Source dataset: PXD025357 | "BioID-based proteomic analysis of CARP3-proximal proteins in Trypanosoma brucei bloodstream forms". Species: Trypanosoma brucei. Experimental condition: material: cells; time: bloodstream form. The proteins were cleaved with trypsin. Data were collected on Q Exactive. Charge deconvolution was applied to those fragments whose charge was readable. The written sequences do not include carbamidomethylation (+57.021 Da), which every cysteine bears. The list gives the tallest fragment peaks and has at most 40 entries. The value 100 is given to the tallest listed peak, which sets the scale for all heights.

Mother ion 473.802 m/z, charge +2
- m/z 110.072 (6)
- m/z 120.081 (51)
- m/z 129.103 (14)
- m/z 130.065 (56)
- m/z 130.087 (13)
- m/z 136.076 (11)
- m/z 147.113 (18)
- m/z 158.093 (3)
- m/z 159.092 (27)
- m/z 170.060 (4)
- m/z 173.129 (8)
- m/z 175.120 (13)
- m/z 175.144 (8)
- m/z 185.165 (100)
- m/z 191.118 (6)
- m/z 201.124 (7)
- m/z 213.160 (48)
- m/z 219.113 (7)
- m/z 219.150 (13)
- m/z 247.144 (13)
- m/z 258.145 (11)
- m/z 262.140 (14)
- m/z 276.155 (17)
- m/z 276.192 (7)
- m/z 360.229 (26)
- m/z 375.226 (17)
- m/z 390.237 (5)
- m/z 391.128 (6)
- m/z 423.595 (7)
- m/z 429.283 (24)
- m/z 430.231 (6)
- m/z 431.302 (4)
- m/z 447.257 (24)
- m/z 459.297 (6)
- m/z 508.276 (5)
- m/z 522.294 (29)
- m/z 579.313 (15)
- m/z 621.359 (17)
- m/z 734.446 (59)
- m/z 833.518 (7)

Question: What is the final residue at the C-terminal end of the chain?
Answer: Lysine, i.e. K.

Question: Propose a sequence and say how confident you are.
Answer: LVLVFVEK [secure, 99%]

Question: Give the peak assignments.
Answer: F immonium 120.081, y_1-H2O 129.103, y_1-NH3 130.087, y_1 147.113, a_2 185.165, b_2 213.160, internal VF-CO 219.150, internal VF 247.144, y_2-H2O 258.145, y_2 276.155, internal LVF 360.229, y_3 375.226, internal VLVF 459.297, y_4 522.294, y_5 621.359, y_6 734.446, y_7 833.518

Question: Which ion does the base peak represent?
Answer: The peak at m/z 185.165 is a_2: the first 2 residues (LV), charge 1+, minus CO.

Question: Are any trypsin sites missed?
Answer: Zero.

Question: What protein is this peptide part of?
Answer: Probable eukaryotic initiation factor 4A (Tb10.61.2130, Q388E8), residues 414 to 421.